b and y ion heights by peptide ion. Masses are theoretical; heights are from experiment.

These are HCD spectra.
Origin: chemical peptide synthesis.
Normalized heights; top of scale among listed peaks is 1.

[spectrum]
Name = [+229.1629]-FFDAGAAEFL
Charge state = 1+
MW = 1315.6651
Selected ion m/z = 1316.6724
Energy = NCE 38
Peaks
279.170 : 0.02 y2
377.239 : 0.48 b1
524.307 : 0.18 b2
639.334 : 1.00 b3
710.371 : 0.19 b4
767.393 : 0.40 b5
838.430 : 0.27 b6
909.467 : 0.13 b7
1038.509 : 0.08 b8
1185.578 : 0.01 b9

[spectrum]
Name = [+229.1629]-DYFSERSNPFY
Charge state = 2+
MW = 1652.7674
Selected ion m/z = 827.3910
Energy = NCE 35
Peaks
182.081 : 0.05 y1
329.150 : 0.25 y2
345.197 : 1.00 b1
426.202 : 0.42 y3
508.260 : 0.30 b2
514.256 : 0.26 b6 2+
540.245 : 0.11 y4
557.772 : 0.09 b7 2+
614.793 : 0.42 b8 2+
655.329 : 0.37 b3
663.320 : 0.24 b9 2+
736.854 : 0.27 b10 2+
742.361 : 0.21 b4
783.378 : 0.18 y6
871.404 : 0.23 b5
912.421 : 0.03 y7
999.453 : 0.12 y8
1027.505 : 0.03 b6
1114.537 : 0.04 b7
1146.521 : 0.18 y9
1228.580 : 0.06 b8
1309.585 : 0.34 y10

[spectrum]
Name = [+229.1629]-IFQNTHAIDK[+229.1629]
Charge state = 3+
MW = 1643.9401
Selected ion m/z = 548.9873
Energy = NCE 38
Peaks
343.254 : 0.24 b1
376.276 : 0.76 y1
406.745 : 0.19 y5 2+
485.769 : 0.31 b6 2+
490.323 : 0.27 b2
491.303 : 0.64 y2
521.288 : 0.25 b7 2+
578.320 : 0.06 y8 2+
604.387 : 0.82 y3
618.381 : 0.37 b3
651.854 : 0.04 y9 2+
675.424 : 1.00 y4
732.424 : 0.54 b4
812.483 : 0.17 y5
833.472 : 0.57 b5

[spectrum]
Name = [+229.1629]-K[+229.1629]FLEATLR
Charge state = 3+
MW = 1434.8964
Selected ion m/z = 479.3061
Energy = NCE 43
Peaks
175.119 : 1.00 y1
288.203 : 0.09 y2
294.218 : 0.27 b1 2+
367.752 : 0.31 b2 2+
389.251 : 0.05 y3
424.294 : 0.29 b3 2+
460.288 : 0.27 y4
488.815 : 0.82 b4 2+
524.334 : 0.35 b5 2+
574.858 : 0.12 b6 2+
587.428 : 0.02 b1
589.330 : 0.10 y5
631.400 : 0.04 b7 2+
702.414 : 0.07 y6
849.483 : 0.11 y7
976.623 : 0.02 b4
1047.660 : 0.01 b5

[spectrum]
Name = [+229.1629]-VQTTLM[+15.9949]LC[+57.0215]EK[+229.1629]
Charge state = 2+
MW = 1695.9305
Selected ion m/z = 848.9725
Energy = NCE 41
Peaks
329.239 : 1.00 b1
376.276 : 0.62 y1
457.297 : 0.70 b2
505.318 : 0.29 y2
558.345 : 0.38 b3
659.393 : 0.60 b4
665.349 : 0.39 y3
772.477 : 0.39 b5
778.433 : 0.29 y4
919.512 : 0.06 b6

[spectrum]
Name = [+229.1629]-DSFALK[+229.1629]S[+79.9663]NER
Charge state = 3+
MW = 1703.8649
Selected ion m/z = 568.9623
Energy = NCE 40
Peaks
175.119 : 1.00 y1
304.162 : 0.08 y2
345.197 : 0.50 b1
418.204 : 0.15 y3
432.229 : 0.38 b2
560.842 : 0.29 b6 2+
579.298 : 0.57 b3
650.335 : 0.63 b4
763.419 : 0.21 b5